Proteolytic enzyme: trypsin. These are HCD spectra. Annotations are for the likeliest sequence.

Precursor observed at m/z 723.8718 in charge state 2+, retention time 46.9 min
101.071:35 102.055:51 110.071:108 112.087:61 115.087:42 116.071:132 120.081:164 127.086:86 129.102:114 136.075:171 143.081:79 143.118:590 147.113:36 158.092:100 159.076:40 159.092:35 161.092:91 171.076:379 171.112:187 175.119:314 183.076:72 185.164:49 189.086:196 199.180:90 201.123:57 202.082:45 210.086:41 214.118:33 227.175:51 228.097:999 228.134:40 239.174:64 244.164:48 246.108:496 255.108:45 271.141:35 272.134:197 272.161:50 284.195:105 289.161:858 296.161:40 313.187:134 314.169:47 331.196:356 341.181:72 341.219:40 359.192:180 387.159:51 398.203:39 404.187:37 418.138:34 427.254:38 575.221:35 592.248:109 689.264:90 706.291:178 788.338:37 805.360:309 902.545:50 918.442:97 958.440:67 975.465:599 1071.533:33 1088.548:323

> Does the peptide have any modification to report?
Nope.

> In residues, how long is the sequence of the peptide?
A total of 14 residues.

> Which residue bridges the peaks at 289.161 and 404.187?
The residue matching the gap of 115.026 is aspartate (D), residue mass 115.027.

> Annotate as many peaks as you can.
175.119 y(1) +R; 289.161 y(2) +N; 404.187 y(3) +D; 592.248 y(5) +GM; 706.291 y(6) +N; 805.360 y(7) +V; 918.442 y(8) +I; 975.465 y(9) +G; 1088.548 y(10) +I; 189.086 b(2) +ST; 246.108 b(3) +G; 359.192 b(4) +I; 158.092 y(1)-NH3; 272.134 y(2)-NH3; 387.159 y(3)-NH3; 575.221 y(5)-NH3; 689.264 y(6)-NH3; 788.338 y(7)-NH3; 958.440 y(9)-NH3; 171.076 b(2)-H2O; 228.097 b(3)-H2O; 341.181 b(4)-H2O; 161.092 a(2); 331.196 a(4); 143.118 int(GI-CO); 159.076 int(TG); 171.112 int(GI); 199.180 int(II-CO); 214.118 int(VN); 227.175 int(II); 271.141 int(VNG); 272.161 int(TGI); 284.195 int(GII); 341.219 int(GIIG); 418.138 int(NGMD); 112.087 imm(R-NH3)

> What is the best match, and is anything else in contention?
STGIIGIVNGMDNR
Chance of being right: 99%
Other candidates: none in contention